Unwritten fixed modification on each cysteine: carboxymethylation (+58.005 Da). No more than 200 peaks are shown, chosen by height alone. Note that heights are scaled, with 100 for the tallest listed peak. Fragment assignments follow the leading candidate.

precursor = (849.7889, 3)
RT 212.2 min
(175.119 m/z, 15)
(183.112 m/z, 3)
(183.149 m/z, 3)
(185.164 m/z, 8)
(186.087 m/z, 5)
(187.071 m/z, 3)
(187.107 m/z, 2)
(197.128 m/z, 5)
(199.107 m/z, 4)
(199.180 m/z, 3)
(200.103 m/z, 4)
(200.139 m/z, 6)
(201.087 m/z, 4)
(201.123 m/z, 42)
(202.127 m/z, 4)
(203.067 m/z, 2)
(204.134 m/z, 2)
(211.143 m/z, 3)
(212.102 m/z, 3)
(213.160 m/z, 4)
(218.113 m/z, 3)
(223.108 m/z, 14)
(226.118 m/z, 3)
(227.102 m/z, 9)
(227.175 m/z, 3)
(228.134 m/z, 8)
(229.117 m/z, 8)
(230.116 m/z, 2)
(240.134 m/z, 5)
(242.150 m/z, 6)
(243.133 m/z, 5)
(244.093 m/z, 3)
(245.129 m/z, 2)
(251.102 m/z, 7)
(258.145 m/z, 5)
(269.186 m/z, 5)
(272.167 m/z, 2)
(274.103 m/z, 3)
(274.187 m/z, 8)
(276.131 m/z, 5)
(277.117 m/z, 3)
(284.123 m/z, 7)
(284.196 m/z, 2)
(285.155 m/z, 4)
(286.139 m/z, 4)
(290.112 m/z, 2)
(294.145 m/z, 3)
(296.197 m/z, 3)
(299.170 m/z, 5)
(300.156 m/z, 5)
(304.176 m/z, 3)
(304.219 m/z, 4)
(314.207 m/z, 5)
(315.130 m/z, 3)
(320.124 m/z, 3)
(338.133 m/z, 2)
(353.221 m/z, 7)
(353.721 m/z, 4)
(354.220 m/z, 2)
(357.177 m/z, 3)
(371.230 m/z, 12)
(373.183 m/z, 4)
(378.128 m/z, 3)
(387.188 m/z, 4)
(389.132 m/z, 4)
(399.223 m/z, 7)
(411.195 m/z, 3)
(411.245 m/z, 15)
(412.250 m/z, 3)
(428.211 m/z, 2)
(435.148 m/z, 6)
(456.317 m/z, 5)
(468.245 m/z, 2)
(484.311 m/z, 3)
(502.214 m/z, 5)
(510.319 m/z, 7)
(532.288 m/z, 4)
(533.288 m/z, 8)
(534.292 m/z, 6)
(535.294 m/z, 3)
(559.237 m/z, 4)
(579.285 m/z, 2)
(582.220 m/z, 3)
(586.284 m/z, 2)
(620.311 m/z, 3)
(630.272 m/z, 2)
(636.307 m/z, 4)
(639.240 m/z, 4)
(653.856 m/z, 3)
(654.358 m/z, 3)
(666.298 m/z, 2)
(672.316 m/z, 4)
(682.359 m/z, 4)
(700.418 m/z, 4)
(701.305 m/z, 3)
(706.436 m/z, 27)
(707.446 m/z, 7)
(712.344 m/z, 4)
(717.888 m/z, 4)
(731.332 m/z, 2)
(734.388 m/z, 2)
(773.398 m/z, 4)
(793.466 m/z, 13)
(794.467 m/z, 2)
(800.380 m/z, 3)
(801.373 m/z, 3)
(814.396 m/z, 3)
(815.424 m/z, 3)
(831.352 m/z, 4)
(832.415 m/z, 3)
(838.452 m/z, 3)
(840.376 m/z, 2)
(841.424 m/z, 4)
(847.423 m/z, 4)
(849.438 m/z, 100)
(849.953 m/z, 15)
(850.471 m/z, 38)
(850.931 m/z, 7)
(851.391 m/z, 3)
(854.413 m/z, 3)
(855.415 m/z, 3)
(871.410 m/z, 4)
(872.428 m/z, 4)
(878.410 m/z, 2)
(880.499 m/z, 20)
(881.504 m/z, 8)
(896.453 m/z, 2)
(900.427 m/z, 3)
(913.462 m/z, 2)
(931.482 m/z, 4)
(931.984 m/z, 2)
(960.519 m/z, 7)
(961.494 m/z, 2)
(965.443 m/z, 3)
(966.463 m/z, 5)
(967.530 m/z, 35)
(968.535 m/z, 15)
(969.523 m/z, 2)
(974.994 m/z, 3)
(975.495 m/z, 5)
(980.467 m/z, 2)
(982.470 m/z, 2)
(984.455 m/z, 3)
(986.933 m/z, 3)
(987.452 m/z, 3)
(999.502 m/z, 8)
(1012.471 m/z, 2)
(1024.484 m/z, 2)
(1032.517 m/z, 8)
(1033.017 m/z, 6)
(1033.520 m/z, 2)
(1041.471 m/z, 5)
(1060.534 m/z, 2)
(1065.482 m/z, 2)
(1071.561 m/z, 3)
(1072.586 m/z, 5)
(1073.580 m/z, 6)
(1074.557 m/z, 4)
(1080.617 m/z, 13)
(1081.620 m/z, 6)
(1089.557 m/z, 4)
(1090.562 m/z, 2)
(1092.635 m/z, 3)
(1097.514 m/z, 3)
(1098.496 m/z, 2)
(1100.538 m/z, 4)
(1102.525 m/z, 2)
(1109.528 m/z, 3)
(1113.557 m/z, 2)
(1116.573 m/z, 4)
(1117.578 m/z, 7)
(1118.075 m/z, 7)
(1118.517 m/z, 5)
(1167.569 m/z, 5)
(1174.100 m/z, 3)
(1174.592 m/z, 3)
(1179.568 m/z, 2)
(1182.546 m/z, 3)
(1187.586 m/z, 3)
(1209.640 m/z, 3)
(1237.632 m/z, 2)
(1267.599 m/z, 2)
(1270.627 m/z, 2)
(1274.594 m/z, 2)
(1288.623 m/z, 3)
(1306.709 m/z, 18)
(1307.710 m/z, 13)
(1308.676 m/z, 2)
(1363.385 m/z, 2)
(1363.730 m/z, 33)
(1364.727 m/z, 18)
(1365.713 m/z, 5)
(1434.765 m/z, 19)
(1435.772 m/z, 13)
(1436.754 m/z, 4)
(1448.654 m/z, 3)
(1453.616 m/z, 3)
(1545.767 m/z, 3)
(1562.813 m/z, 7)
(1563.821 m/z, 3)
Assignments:
ion	m/z
y1	175.12
y2	274.19
y3	411.25
y4	510.32
y6	706.44
y7	793.47
y8	880.50
y9	967.53
y10	1080.62
y12	1306.71
y12++	653.86
y13	1363.73
y14	1434.77
y14++	717.89
y15	1562.81
y16++	838.45
y18++	931.48
y20++	1032.52
y22++	1117.58
b2	201.12
b3	314.21
b4	371.23
b5	484.31
b9	872.43
y15-NH3++	773.40
b2-H2O	183.11
b3-H2O	296.20
b4-H2O	353.22
a5	456.32
internal GE	187.07
internal PV	197.13
internal PE-CO	199.11
internal LL-CO	199.18
internal QA	200.10
internal DS	203.07
internal AGP	226.12
internal PE	227.10
internal LL	227.18
internal LD	229.12
internal LQ	242.15
internal EL	243.13
internal SGE	274.10
internal GPE	284.12
internal LLG	284.20
internal GLD	286.14
internal GEL	300.16
internal SGEL	387.19
internal DSGE	389.13
internal LGLD	399.22
internal GELQ	428.21
b2 iso1	202.13
y3 iso1	412.25
y12++ iso1	654.36
y7 iso1	794.47
y8 iso1	881.50
y18++ iso1	931.98
y9 iso1	968.54
y20++ iso1	1033.02
y20++ iso2	1033.52
y10 iso1	1081.62
y22++ iso1	1118.08
y12 iso1	1307.71
y13 iso1	1364.73
y14 iso1	1435.77
y15 iso1	1563.82
Peptide call: SLLGLDSGELQAGPELSSSPVVHVR [very high]
Modified residues: none; Elemental formula: C110H183N31O38; Calculated monoisotopic mass: 2546.3340 Da; Matched intensity: 47%; Cleavages seen: 19 of 24; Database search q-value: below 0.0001; Protein: Tuberin (TSC2, U3EML3); Protein positions: 1074-1098; Order taken from the database: S1-L2, D6-S7, G8-E9, P14-E15, P20-V21

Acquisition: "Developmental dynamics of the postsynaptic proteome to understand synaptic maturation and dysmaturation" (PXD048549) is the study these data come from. Organisms in this study: Callithrix jacchus and Mus musculus. Digestion was done with trypsin. MS2 spectra: HCD, acquired on Q Exactive HF-X.